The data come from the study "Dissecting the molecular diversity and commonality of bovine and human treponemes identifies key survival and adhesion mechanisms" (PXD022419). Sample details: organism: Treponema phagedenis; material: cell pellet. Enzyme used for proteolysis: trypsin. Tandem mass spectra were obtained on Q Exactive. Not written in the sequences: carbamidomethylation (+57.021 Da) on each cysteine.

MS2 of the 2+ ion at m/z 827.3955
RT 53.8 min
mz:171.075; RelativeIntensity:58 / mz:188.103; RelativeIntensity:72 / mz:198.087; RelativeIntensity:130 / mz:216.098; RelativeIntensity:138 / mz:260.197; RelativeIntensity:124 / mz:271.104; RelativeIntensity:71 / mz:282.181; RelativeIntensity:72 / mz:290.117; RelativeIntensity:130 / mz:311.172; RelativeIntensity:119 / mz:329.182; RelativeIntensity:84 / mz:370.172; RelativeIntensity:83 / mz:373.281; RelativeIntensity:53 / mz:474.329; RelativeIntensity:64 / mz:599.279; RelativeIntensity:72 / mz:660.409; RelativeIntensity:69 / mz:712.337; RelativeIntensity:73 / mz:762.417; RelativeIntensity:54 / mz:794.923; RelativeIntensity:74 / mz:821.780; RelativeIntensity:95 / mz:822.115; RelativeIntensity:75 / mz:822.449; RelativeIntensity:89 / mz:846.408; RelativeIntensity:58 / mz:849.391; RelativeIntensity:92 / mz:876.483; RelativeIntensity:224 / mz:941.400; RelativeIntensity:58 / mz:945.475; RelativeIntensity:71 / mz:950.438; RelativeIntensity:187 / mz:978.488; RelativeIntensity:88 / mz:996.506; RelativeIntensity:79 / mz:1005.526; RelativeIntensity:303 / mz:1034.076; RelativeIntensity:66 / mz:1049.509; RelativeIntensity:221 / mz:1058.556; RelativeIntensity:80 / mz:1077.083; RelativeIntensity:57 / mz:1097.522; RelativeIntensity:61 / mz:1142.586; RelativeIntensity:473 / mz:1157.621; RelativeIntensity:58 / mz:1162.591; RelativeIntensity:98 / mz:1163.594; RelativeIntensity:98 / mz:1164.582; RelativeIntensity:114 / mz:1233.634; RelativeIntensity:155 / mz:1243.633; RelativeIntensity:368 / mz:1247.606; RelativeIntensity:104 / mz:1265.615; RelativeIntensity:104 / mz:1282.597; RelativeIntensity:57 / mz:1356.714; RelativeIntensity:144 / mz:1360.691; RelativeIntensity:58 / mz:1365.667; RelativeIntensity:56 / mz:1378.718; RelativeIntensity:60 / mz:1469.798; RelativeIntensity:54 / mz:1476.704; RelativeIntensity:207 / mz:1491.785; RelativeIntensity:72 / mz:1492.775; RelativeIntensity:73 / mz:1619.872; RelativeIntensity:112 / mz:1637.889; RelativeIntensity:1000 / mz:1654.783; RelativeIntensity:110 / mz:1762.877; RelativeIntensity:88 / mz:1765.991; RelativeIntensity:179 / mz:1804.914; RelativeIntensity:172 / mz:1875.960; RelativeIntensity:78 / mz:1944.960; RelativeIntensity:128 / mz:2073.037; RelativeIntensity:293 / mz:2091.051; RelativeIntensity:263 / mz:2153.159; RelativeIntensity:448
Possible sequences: {"GMTMAIVTHEMSFAK": "highly likely, 90%"}
Modified residues: none; Chemical formula: C71H116N18O21S3; Precursor mass error: +2.4 ppm; Intensity explained: 12%; Bond coverage: 7 of 14; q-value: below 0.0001; Residues whose order the peaks leave open: G1-T3, E10-K15
Fragment assignments: 290.12 [b3] | 712.34 [y6] | 849.39 [y7] | 950.44 [y8] | 1049.51 [y9] | 1162.59 [y10] | 1163.59 [y10 13C] | 1233.63 [y11]
Looks chimeric with: QSISGGSVKPALLTHESEWTLLK/3 at m/z 827.78, with 216.10 [b2] | 260.20 [y2] | 329.18 [b3] | 373.28 [y3] | 474.33 [y4] | 660.41 [y5] | 876.48 [y7] | 1005.53 [y8] | 1142.59 [y9] | 1243.63 [y10] | 1356.71 [y11] | 1469.80 [y12] | 1637.89 [y14] | 1765.99 [y15] | 2153.16 [y20]